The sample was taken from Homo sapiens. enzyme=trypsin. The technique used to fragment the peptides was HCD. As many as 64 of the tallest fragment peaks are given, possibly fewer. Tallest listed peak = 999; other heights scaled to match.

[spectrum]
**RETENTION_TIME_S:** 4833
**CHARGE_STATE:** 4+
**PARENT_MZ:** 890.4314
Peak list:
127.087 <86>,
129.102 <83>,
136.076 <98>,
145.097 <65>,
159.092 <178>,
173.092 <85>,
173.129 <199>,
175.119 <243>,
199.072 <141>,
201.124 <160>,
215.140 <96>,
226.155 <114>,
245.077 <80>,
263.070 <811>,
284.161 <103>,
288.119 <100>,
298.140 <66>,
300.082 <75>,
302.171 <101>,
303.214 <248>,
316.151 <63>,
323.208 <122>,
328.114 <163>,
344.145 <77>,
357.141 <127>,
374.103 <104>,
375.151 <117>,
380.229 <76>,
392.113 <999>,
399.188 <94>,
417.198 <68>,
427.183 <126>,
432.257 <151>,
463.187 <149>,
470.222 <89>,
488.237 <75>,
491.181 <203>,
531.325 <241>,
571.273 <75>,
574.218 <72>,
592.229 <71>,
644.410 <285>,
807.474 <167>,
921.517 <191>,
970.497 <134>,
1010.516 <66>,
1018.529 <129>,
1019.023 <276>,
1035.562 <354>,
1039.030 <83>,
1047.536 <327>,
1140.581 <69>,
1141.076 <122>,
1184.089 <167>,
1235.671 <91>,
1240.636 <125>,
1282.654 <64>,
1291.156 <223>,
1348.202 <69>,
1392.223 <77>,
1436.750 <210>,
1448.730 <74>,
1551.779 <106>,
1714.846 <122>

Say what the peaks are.
175.119 y1 +R; 303.214 y2 +K; 432.257 y3 +E; 531.325 y4 +V; 644.410 y5 +I; 807.474 y6 +Y; 921.517 y7 +N; 1035.562 y8 +N; 1235.671 y10 +SI; 1436.750 y13 +GGS; 1551.779 y14 +D; 1714.846 y15 +Y; 970.497 y17^2+ +PK; 1019.023 y18^2+ +P; 1047.536 y19^2+ +G; 1140.581 y20^2+ +W; 1184.089 y21^2+ +S; 1240.636 y22^2+ +L; 1291.156 y23^2+ +T; 1448.730 y26^2+ +DSI; 263.070 b2 +M(ox)D; 392.113 b3 +E; 491.181 b4 +V; 592.229 b5 +T; 1018.529 y8-NH3; 1010.516 y18-NH3^2+; 1039.030 y19-NH3^2+; 1282.654 y23-NH3^2+; 199.072 b2-CH4SO; 328.114 b3-CH4SO; 374.103 b3-H2O; 427.183 b4-CH4SO; 574.218 b5-H2O; 463.187 a4; 145.097 int. TA-CO; 173.092 int. TA; 173.129 int. VT-CO; 201.124 int. VT; 215.140 int. IT; 226.155 int. PK; 245.077 int. DE; 284.161 int. SIT-H2O; 288.119 int. TAD; 298.140 int. DSI-H2O; 302.171 int. SIT; 316.151 int. DSI; 323.208 int. PPK; 344.145 int. DEV; 375.151 int. TADS; 380.229 int. GPPK; 417.198 int. DSIT; 136.076 imm(Y); 159.092 imm(W); 1141.076 y20^2+ isotope

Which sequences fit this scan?
M(ox)DEVTADSITLSWGPPKYDGGSSINNYIVEKR
P(correct): 99%